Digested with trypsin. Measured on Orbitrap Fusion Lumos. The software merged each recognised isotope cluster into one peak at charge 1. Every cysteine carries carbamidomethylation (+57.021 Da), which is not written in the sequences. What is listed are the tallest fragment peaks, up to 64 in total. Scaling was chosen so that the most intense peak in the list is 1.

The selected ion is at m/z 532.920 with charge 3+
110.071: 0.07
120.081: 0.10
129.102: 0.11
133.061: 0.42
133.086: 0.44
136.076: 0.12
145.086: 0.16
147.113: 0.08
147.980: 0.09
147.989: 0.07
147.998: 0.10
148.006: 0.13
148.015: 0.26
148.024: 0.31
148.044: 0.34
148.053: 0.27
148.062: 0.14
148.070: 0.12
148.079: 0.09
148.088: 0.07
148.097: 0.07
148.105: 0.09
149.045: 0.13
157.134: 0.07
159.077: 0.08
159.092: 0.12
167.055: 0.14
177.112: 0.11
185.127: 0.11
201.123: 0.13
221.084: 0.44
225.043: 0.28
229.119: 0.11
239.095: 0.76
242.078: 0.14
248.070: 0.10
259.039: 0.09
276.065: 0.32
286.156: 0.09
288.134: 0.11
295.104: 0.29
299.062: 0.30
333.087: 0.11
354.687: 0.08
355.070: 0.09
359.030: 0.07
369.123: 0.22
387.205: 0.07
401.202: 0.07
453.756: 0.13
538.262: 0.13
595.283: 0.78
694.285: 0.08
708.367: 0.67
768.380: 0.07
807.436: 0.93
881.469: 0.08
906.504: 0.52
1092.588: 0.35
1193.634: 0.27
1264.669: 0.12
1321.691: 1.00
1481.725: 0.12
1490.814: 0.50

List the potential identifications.
1) DCGATWVVLGHSER(+10) [secure, 99%]

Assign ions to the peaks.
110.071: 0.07 imm H
120.081: 0.10 ?
129.102: 0.11 ?
133.061: 0.42 ?
133.086: 0.44 ?
136.076: 0.12 ?
145.086: 0.16 ?
147.113: 0.08 ?
147.980: 0.09 ?
147.989: 0.07 ?
147.998: 0.10 ?
148.006: 0.13 ?
148.015: 0.26 ?
148.024: 0.31 ?
148.044: 0.34 ?
148.053: 0.27 ?
148.062: 0.14 ?
148.070: 0.12 ?
148.079: 0.09 ?
148.088: 0.07 ?
148.097: 0.07 ?
148.105: 0.09 ?
149.045: 0.13 ?
157.134: 0.07 ?
159.077: 0.08 ?
159.092: 0.12 imm W
167.055: 0.14 ?
177.112: 0.11 ?
185.127: 0.11 y1
201.123: 0.13 ?
221.084: 0.44 ?
225.043: 0.28 ?
229.119: 0.11 ?
239.095: 0.76 ?
242.078: 0.14 ?
248.070: 0.10 a2
259.039: 0.09 ?
276.065: 0.32 b2
286.156: 0.09 internal WV
288.134: 0.11 internal TW
295.104: 0.29 ?
299.062: 0.30 ?
333.087: 0.11 b3
354.687: 0.08 y6^2
355.070: 0.09 ?
359.030: 0.07 ?
369.123: 0.22 ?
387.205: 0.07 internal TWV
401.202: 0.07 y3
453.756: 0.13 y8^2
538.262: 0.13 y4
595.283: 0.78 y5
694.285: 0.08 ?
708.367: 0.67 y6
768.380: 0.07 ?
807.436: 0.93 y7
881.469: 0.08 ?
906.504: 0.52 y8
1092.588: 0.35 y9
1193.634: 0.27 y10
1264.669: 0.12 y11
1321.691: 1.00 y12
1481.725: 0.12 y13
1490.814: 0.50 ?

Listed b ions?
b2 and b3.

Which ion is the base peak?
Ion: y12. m/z: 1321.691. Corresponds to the last 12 residues (GATWVVLGHSER), charge 1+.

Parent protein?
Triosephosphate isomerase (TPI1, P60174), residues 86 to 99.

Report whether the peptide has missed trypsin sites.
None were missed.